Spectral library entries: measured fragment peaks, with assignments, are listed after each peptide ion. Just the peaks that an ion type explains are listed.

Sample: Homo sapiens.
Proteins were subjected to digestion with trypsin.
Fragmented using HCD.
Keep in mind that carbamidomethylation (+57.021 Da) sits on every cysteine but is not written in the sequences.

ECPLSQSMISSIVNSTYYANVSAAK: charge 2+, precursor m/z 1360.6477
147.113	12	y1
183.149	34	int(PL-28)
211.144	15	int(PL)
218.150	15	y2
272.070	11	b2-18
280.165	19	int(PLS-18)
289.186	18	y3
290.080	49	b2
298.176	27	int(PLS)
369.123	19	b3-18
371.175	14	int(CPL)
376.219	68	y4
387.133	12	b3
426.235	40	int(PLSQ)
472.224	13	a4
475.288	20	y5
482.207	27	b4-18
500.217	24	b4
513.268	17	int(PLSQS)
569.240	26	b5-18
587.252	14	b5
589.332	44	y6
644.307	17	int(PLSQSM)
660.368	51	y7
697.297	19	b6-18
715.307	20	b6
784.328	30	b7-18
802.337	18	b7
823.431	53	y8
933.378	27	b8
986.492	31	y9
1028.451	24	b9-18
1046.466	43	b9
1087.541	25	y10
1115.484	12	b10-18
1133.500	11	b10
1174.576	37	y11
1202.516	11	b11-18
1207.611	14	y23-17(2+)
1216.117	27	y23(2+)
1288.617	73	y12
1387.686	85	y13
1500.763	26	y14
1587.803	40	y15
1674.837	100	y16
1787.920	33	y17
1918.963	13	y18
1919.953	20	y18 iso1
2006.010	22	y19
Probability: 0.99

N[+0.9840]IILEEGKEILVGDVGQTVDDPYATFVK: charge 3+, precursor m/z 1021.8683
102.055	15	imm. E
120.081	29	imm. F
129.102	28	y1-18
130.086	15	y1-17
136.076	8	imm. Y
147.113	35	y1
186.087	8	int(GQ)
199.180	9	int(II-28)
201.123	63	a2
213.086	7	int(DP)
227.175	8	int(II)
229.118	44	b2
233.128	14	int(PY-28)
243.133	16	int(LE)
246.180	25	y2
249.123	6	int(TF)
261.122	9	int(PY)
272.123	32	int(VGD)
285.155	7	int(VGQ)
332.159	15	int(PYA)
342.202	50	b3
372.178	6	int(LEE)
385.207	7	int(LVGD)
393.247	23	y3
455.286	15	b4
494.295	24	y4
565.332	17	y5
580.278	7	int(PYATF)
713.379	14	b6
825.446	100	y7
898.480	16	b8
940.485	26	y8
1009.515	6	b9-18
1027.523	29	b9
1028.525	29	b9 iso1
1055.500	50	y9
1140.604	32	b10
1154.565	23	y10
1253.695	13	b11
1255.619	26	y11
1440.683	7	y13
1441.686	9	y13 iso1
Probability: 0.99